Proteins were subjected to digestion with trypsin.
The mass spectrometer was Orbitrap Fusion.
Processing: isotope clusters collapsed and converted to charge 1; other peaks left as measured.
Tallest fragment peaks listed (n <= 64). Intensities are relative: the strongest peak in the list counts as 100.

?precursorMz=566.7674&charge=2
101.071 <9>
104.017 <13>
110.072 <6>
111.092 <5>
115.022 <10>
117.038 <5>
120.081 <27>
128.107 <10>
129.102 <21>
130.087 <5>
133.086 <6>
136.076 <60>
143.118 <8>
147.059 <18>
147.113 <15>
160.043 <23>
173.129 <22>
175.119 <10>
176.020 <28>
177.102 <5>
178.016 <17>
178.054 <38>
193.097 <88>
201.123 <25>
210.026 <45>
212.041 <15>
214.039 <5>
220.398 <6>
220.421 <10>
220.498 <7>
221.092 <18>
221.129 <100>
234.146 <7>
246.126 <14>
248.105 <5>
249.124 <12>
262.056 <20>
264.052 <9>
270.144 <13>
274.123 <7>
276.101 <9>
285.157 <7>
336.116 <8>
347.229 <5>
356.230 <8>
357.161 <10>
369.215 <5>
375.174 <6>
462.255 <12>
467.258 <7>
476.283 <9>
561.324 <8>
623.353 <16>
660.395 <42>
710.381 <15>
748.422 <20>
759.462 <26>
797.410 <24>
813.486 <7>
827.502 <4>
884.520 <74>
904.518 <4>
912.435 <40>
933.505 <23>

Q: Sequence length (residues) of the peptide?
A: Residue count: 10.

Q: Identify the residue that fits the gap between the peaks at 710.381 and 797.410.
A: With a residue mass of 87.032, serine (S) matches the gap of 87.029.

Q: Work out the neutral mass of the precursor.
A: It is 1131.520 Da, since (m/z − 1.00728) × 2 gives that value.

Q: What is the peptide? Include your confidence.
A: GYDSSFSLTR (99%)

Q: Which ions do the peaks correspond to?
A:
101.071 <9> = ?
104.017 <13> = ?
110.072 <6> = ?
111.092 <5> = ?
115.022 <10> = ?
117.038 <5> = ?
120.081 <27> = F immonium
128.107 <10> = ?
129.102 <21> = ?
130.087 <5> = ?
133.086 <6> = ?
136.076 <60> = Y immonium
143.118 <8> = ?
147.059 <18> = ?
147.113 <15> = ?
160.043 <23> = ?
173.129 <22> = ?
175.119 <10> = y1
176.020 <28> = ?
177.102 <5> = ?
178.016 <17> = ?
178.054 <38> = ?
193.097 <88> = a2
201.123 <25> = ?
210.026 <45> = ?
212.041 <15> = ?
214.039 <5> = ?
220.398 <6> = ?
220.421 <10> = ?
220.498 <7> = ?
221.092 <18> = b2
221.129 <100> = ?
234.146 <7> = ?
246.126 <14> = ?
248.105 <5> = ?
249.124 <12> = ?
262.056 <20> = ?
264.052 <9> = ?
270.144 <13> = ?
274.123 <7> = ?
276.101 <9> = ?
285.157 <7> = ?
336.116 <8> = b3
347.229 <5> = ?
356.230 <8> = ?
357.161 <10> = ?
369.215 <5> = ?
375.174 <6> = ?
462.255 <12> = ?
467.258 <7> = ?
476.283 <9> = y4
561.324 <8> = ?
623.353 <16> = y5
660.395 <42> = ?
710.381 <15> = y6
748.422 <20> = ?
759.462 <26> = ?
797.410 <24> = y7
813.486 <7> = ?
827.502 <4> = ?
884.520 <74> = ?
904.518 <4> = ?
912.435 <40> = y8
933.505 <23> = ?

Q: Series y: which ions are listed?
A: y1, y4, y5, y6, y7 and y8.

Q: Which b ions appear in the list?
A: b2 and b3.

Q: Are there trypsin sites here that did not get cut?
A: Missed cleavages: none.